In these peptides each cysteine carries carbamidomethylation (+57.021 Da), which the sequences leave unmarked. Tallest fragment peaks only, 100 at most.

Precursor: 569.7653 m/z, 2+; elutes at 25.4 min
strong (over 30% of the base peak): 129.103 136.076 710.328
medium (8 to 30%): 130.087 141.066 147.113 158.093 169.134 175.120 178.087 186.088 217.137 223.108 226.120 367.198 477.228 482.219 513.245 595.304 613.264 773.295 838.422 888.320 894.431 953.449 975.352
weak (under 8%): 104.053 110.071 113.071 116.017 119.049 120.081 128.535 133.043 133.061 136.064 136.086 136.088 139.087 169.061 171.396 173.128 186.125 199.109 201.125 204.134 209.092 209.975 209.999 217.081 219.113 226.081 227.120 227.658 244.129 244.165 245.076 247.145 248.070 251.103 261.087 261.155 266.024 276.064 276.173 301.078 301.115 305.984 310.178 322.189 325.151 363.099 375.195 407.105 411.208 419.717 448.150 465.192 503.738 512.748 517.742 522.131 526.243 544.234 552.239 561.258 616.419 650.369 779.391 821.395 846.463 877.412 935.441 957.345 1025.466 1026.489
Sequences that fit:
1. NADKDICFR, fairly confident
Modifications: only the fixed ones
Explained intensity: 31%
Bond coverage: 8 of 8
Protein's organism: Clostridioides difficile
Neutral mass: 1137.516 Da
Order not shown by the fragments: none
Labelled peaks: 120.081 (Imm-F), 133.043 (Imm-C(cam)), 158.093 (a2), 169.061 (b2-NH3), 175.120 (y1), 186.088 (b2), 301.115 (b3), 322.189 (y2), 411.208 (y6-NH3++), 419.717 (y6++), 465.192 (y3-NH3), 477.228 (y7++), 482.219 (y3), 503.738 (y8-H2O++), 512.748 (y8++), 544.234 (b5), 561.258 (precursor-NH3++), 595.304 (y4), 710.328 (y5), 821.395 (y6-NH3), 838.422 (y6), 935.441 (y7-H2O), 953.449 (y7)
Likely interfering peptide: YSDCMDYGK/2 at m/z 569.71, with 147.113 (y1), 204.134 (y2), 251.103 (b2), 367.198 (y3), 613.264 (y5), 773.295 (y6), 888.320 (y7), 975.352 (y8)

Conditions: Material from Clostridioides difficile 630 was analysed. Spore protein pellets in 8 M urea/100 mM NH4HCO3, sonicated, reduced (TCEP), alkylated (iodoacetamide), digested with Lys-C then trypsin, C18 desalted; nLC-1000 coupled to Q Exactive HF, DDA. The sample: strain: 630; material: spores; extract: total spore proteins, urea 8 M. Digestion: trypsin. Spectra were recorded on Q Exactive HF using HCD fragmentation.